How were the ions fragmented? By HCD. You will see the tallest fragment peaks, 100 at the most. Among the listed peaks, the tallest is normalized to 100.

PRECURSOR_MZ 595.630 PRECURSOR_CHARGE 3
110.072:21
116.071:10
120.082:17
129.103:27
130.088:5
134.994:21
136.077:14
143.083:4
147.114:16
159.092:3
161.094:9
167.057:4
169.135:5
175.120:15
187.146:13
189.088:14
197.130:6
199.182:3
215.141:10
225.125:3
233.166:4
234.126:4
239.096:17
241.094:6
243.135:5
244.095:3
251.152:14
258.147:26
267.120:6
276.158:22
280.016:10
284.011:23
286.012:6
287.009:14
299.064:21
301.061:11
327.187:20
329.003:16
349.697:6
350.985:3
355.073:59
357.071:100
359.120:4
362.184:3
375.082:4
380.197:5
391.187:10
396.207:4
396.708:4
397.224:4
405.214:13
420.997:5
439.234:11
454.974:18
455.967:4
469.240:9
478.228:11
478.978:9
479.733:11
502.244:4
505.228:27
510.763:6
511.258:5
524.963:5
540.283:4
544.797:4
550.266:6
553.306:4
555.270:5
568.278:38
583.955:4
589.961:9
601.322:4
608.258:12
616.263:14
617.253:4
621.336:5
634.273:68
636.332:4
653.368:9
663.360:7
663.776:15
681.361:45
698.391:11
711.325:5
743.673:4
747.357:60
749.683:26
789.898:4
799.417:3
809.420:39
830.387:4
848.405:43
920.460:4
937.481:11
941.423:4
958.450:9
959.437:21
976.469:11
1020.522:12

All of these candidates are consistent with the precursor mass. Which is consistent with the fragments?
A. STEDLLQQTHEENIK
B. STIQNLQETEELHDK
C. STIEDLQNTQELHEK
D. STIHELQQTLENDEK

D, namely STIHELQQTLENDEK. Matched b and y ions by option: 2 for A, 2 for B, 3 for C and 16 for D.

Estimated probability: 0.99
Ion assignments: [(110.07, "imm. H"), (129.10, "y1-H2O"), (130.09, "y1-NH3"), (147.11, "y1"), (161.09, "a2"), (187.15, "int TI-CO"), (189.09, "b2"), (197.13, "int TI-H2O"), (215.14, "int TI"), (225.13, "int EL-H2O"), (243.14, "int EL"), (244.10, "int EN"), (251.15, "int IH"), (258.15, "y2-H2O"), (276.16, "y2"), (359.12, "int END"), (362.18, "int IHE-H2O"), (380.20, "int IHE"), (391.19, "y3"), (396.21, "b7-H2O²⁺"), (396.71, "b7-H2O²⁺ iso1"), (405.21, "b7²⁺"), (439.23, "b4"), (469.24, "b8²⁺"), (479.73, "y8-H2O²⁺"), (505.23, "y4"), (510.76, "b9-H2O²⁺"), (511.26, "b9-NH3²⁺"), (540.28, "a5"), (550.27, "b5-H2O"), (568.28, "b5"), (589.96, "precursor-NH3³⁺"), (616.26, "y5-H2O"), (634.27, "y5"), (653.37, "a6"), (681.36, "b6"), (747.36, "y6"), (789.90, "y13-H2O²⁺"), (809.42, "b7"), (830.39, "y7-H2O"), (848.41, "y7"), (920.46, "b8-NH3"), (937.48, "b8"), (958.45, "y8-H2O"), (959.44, "y8-NH3"), (976.47, "y8"), (1020.52, "b9-H2O")]